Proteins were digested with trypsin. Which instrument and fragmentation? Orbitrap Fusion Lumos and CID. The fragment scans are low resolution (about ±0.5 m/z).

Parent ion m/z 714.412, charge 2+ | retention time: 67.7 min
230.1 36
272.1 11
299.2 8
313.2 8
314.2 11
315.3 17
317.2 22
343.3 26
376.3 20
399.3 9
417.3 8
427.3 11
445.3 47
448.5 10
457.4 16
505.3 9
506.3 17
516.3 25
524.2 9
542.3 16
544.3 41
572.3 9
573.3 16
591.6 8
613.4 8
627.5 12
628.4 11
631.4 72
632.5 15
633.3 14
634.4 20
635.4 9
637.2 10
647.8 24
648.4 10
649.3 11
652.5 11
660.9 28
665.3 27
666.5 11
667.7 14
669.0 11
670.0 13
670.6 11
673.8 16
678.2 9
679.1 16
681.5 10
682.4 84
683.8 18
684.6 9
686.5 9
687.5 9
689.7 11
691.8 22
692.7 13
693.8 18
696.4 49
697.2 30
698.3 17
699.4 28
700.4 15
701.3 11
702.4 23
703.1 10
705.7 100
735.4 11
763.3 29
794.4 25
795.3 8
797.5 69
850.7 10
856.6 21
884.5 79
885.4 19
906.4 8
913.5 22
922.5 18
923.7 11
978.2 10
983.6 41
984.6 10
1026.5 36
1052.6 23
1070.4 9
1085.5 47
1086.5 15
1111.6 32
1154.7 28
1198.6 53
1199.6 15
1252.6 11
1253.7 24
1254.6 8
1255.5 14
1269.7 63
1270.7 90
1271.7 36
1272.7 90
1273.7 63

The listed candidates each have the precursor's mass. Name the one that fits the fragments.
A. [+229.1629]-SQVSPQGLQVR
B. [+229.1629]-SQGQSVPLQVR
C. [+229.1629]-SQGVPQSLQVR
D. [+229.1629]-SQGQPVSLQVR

The answer is A, [+229.1629]-SQVSPQGLQVR. b and y ions matched: 16 for A, 9 for B, 9 for C and 10 for D.

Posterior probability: 0.99
What each peak is: 317.2 b_1, 399.3 y_7++, 417.3 a_2, 427.3 b_2-H2O, 445.3 b_2, 516.3 a_3, 544.3 b_3, 572.3 y_5, 613.4 b_4-H2O, 631.4 b_4, 632.5 b_4 isotope, 705.7 p-H2O++, 797.5 y_7, 856.6 b_6, 884.5 y_8, 885.4 y_8 isotope, 913.5 b_7, 983.6 y_9, 984.6 y_9 isotope, 1026.5 b_8, 1111.6 y_10, 1154.7 b_9, 1253.7 b_10, 1254.6 b_10 isotope